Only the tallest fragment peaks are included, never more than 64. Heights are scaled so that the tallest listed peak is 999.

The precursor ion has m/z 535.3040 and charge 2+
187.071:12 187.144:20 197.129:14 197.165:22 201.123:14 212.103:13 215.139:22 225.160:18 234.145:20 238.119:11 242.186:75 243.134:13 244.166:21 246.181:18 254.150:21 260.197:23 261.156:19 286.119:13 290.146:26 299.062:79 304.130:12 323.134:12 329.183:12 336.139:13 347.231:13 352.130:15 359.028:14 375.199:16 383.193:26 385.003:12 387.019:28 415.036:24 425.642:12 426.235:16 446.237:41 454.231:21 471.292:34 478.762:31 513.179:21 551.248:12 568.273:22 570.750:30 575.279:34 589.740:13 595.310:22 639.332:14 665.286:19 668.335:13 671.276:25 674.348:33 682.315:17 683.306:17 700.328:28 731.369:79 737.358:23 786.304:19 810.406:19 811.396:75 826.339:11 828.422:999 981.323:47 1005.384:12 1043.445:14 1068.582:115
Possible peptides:
  LKPGVEANNK (0.99)
Monoisotopic mass: 1068.5928 Da
Intensity explained: 60%
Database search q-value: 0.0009
From protein: Transketolase 1 (TKL1, P23254)
Specificity: one end was not made by the enzyme
Order not shown by the fragments: N9-K10
Interpreted peaks: y2 at 261.156; y3 at 375.199; y4 at 446.237; y5 at 575.279; y6 at 674.348; y7 at 731.369; y8 at 828.422; y9++ at 478.762; b2 at 242.186; y8-H2O at 810.406; y8-NH3 at 811.396; b2-NH3 at 225.160; PGV internal at 254.150; PGVE internal at 383.193; PGVEA internal at 454.231; PGVEAN internal at 568.273

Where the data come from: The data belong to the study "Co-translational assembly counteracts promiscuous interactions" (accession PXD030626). Taxon: Saccharomyces cerevisiae. Sample details: material: affinity pull-down eluate. Protease used: trypsin. The instrument was Orbitrap Fusion Lumos. Processing: isotope clusters collapsed and converted to charge 1; other peaks left as measured.